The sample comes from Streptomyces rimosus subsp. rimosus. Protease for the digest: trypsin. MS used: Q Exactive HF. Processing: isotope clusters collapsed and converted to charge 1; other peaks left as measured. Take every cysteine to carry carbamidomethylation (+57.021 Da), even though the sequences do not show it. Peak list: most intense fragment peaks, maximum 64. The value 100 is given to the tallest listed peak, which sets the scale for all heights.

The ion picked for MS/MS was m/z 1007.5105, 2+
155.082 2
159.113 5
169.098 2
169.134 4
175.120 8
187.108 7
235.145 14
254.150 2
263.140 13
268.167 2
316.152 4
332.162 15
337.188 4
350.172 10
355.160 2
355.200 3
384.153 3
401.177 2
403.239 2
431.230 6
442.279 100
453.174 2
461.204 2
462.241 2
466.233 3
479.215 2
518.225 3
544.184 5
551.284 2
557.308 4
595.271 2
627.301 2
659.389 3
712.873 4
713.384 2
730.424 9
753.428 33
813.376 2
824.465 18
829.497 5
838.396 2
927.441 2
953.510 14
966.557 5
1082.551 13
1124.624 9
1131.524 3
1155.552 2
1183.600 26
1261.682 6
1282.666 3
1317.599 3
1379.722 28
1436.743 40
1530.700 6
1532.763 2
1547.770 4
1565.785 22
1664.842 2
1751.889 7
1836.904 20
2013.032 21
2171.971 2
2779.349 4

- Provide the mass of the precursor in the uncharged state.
  It is 2013.006 Da, since (m/z − 1.00728) × 2 gives that value.

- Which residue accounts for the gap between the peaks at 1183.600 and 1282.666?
  The gap is 99.066, which matches valine (V), residue mass 99.068.

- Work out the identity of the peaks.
  int. GP: 155.082
int. VS-CO: 159.113
int. AP: 169.098
y1: 175.120
int. VS: 187.108
a2: 235.145
int. GPV: 254.150
b2: 263.140
int. APV: 268.167
int. SVE: 316.152
b3-H2O: 332.162
b3: 350.172
int. GPVT: 355.200
b4-H2O: 431.230
y4: 442.279
y5: 557.308
int. PVTEEA: 627.301
y7: 753.428
y8: 824.465
y9: 953.510
y10: 1082.551
y11: 1183.600
y12: 1282.666
y13: 1379.722
y14: 1436.743
y15-H2O: 1547.770
y15: 1565.785
y16: 1664.842
y17: 1751.889

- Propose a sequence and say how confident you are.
  YVSVEGPVTEEAPVDPAVR - confident

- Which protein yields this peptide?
  Pyridoxamine 5'-phosphate oxidase (SRIMR7_00440, A0ABY3YT82), residues 82 to 100.

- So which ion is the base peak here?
  m/z 442.279 = y4; the last 4 residues (PAVR), charge 1+.

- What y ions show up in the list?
  y1, y4, y5, y7, y8, y9, y10, y11, y12, y13, y14, y15, y16 and y17.

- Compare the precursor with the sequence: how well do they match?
  That is an error of +0.5 ppm, since the calculated m/z is 1007.5100.